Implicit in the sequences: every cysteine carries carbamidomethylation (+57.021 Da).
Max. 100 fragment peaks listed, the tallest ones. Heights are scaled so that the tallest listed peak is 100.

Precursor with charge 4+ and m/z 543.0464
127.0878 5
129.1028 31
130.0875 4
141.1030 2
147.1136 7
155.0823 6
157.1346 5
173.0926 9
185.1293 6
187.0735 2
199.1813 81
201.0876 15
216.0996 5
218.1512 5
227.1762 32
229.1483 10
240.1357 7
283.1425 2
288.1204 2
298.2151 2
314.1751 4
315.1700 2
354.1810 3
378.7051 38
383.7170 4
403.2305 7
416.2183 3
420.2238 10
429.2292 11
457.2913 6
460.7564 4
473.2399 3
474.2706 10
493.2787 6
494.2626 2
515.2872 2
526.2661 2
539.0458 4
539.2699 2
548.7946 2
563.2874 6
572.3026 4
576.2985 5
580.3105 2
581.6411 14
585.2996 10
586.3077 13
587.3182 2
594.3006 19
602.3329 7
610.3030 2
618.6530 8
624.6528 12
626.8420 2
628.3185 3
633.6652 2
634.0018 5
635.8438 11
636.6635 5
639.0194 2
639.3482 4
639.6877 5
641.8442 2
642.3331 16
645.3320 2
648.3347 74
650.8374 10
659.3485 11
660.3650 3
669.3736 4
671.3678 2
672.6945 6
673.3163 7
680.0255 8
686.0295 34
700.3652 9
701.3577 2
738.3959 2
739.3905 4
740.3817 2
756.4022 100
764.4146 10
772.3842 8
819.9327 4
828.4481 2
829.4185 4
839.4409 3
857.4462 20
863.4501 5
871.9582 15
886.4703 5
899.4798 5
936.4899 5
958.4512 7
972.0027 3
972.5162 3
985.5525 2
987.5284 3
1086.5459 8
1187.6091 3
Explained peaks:
147.1136 → y1
218.1512 → y2
403.2305 → y4
474.2706 → y5
602.3329 → y6
659.3485 → y7
756.4022 → y8
378.7051 → y8++
857.4462 → y9
429.2292 → y9++
985.5525 → y10
493.2787 → y10++
586.3077 → y12++
635.8438 → y13++
700.3652 → y14++
764.4146 → y15++
828.4481 → y16++
871.9582 → y17++
581.6411 → y17+++
936.4899 → y18++
624.6528 → y18+++
972.0027 → y19++
648.3347 → y19+++
686.0295 → y20+++
227.1762 → b2
298.2151 → b3
899.4798 → b8
129.1028 → y1-H2O
130.0875 → y1-NH3
585.2996 → y6-NH3
839.4409 → y9-H2O
420.2238 → y9-H2O++
548.7946 → y11-H2O++
626.8420 → y13-H2O++
819.9327 → y16-NH3++
863.4501 → y17-NH3++
199.1813 → a2
127.0878 → internal-PG-CO
155.0823 → internal-PG
157.1346 → internal-LA-CO
173.0926 → internal-AE-CO
185.1293 → internal-LA
187.0735 → internal-GE
201.0876 → internal-AE
216.0996 → internal-SQ
283.1425 → internal-PGQ
288.1204 → internal-AES
314.1751 → internal-LAE
315.1700 → internal-GEK
354.1810 → internal-PGQA
416.2183 → internal-GEKT
473.2399 → internal-ESQK
Proposed peptide: ILAESQKEVGEKTPGQAGQAK
How sure: 0.99
PTMs: none
Formula: C92H157N27O33
Calculated monoisotopic mass: 2168.1437 Da
Backbone bonds with an ion: 18 of 20
Organism: Homo sapiens
Measured neutral mass: 2168.156 Da
Order taken from the database: G10-E11, G18-Q19

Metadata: The sample was prepared from Homo sapiens. For these spectra the fragmentation method was HCD.